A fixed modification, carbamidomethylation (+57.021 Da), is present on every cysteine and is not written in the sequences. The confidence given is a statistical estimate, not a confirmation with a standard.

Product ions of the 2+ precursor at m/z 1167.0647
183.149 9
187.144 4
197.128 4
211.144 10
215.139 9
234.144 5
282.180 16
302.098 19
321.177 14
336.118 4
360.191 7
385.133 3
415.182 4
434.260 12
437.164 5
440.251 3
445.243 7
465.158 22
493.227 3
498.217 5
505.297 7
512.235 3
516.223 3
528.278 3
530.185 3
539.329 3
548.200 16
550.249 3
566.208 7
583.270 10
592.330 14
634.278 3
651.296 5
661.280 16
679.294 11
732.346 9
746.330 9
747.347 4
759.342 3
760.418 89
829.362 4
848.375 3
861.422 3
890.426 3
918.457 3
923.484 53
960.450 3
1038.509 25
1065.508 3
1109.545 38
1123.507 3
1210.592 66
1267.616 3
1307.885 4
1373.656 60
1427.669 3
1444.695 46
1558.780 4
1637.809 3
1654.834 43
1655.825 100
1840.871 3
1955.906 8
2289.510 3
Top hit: ITYN(deam)GEPLAYTADYPASALSSK
Estimated confidence: 99%
Molecular formula: C105H157N23O37
Share of listed intensity explained: 74%
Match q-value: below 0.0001
Taxon: Sordaria macrospora
Measured neutral mass: 2332.115 Da
Peak assignments:
183.15  int(PL-CO)
187.14  a2
197.13  b2-H2O
211.14  int(PL)
215.14  b2
234.14  y2
282.18  int(PLA)
302.10  int(N(deam)GE)
321.18  y3
336.12  int(YN(deam)G)
360.19  b3-H2O
434.26  y4
437.16  int(TYN(deam)G)
440.25  int(PASAL)
445.24  int(PLAY)
465.16  int(YN(deam)GE)
493.23  b4
505.30  y5
550.25  b5
592.33  y6
651.30  a6
661.28  b6-H2O
679.29  b6
760.42  y8
923.48  y9
1038.51  y10
1109.55  y11
1210.59  y12
1373.66  y13
1427.67  y14-NH3
1444.70  y14
1637.81  y16-NH3
1654.83  y16
1840.87  y18
1955.91  y19

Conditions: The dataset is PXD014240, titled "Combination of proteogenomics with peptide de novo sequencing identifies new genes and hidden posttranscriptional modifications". Sample origin: Sordaria macrospora. Conditions of this sample: strain: R19027 (wild type); genotype: wild type; genome: PRJNA391581; material: mycelium; time: 7 days; medium: BMM liquid medium; method: trypsin digestion, pH 8. The proteins were cleaved with trypsin.